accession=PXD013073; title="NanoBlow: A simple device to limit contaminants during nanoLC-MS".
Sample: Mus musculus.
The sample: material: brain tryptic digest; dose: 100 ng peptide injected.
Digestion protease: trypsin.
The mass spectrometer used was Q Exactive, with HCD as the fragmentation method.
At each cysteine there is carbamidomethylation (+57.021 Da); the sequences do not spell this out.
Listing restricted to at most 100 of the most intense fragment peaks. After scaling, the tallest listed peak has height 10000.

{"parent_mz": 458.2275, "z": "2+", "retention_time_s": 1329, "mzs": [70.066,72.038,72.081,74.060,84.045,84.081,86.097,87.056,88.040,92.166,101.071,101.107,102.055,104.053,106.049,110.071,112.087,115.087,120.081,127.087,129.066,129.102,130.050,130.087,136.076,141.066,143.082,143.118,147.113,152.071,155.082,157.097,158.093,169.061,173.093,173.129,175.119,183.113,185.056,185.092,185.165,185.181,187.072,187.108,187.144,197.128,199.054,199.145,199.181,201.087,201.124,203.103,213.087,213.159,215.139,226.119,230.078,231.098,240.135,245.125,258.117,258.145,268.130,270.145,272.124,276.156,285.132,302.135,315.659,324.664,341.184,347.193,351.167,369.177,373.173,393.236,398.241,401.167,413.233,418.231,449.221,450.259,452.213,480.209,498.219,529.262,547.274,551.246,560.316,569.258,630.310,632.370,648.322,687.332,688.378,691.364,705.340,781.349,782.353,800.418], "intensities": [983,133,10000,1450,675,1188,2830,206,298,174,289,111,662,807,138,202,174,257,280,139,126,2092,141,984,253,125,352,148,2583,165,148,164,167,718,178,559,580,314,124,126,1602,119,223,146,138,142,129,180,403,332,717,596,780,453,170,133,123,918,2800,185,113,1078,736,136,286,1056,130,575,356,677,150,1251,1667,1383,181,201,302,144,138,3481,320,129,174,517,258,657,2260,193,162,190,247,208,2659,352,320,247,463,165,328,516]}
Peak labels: 147.113 is y(1) +K, 276.156 is y(2) +E, 347.193 is y(3) +A, 418.231 is y(4) +A, 547.274 is y(5) +E, 648.322 is y(6) +T, 324.664 is y(6)²⁺, 169.061 is b(2) +(pyro)-QG, 268.130 is b(3) +V, 369.177 is b(4) +T, 498.219 is b(5) +E, 569.258 is b(6) +A, 129.102 is y(1)-H2O, 130.087 is y(1)-NH3, 258.145 is y(2)-H2O, 529.262 is y(5)-H2O, 630.310 is y(6)-H2O, 315.659 is y(6)-H2O²⁺, 351.167 is b(4)-H2O, 480.209 is b(5)-H2O, 551.246 is b(6)-H2O, 84.045 is a(1), 141.066 is a(2), 240.135 is a(3), 341.184 is a(4), 449.221 is parent-H2O²⁺, 115.087 is internal AA-CO, 143.082 is internal AA, 157.097 is internal GV, 173.093 is internal EA-CO, 173.129 is internal VT-CO, 183.113 is internal VT-H2O, 201.087 is internal EA, 201.124 is internal VT, 203.103 is internal TE-CO, 213.087 is internal TE-H2O, 231.098 is internal TE, 272.124 is internal EAA, 302.135 is internal TEA, 373.173 is internal TEAA, 401.167 is internal EAAE, 72.081 is immonium V, 74.060 is immonium T, 84.081 is immonium K-NH3, 101.071 is immonium Q, 101.107 is immonium K, 102.055 is immonium E
ID: (pyro)-QGVTEAAEK (99%)
Mods: cyclisation to pyroglutamate on the N-terminus
Molecular formula: C38H62N10O16
Calculated mass: 914.4345 Da
Precursor mass error: +6.5 ppm
Observed mass: 914.440 Da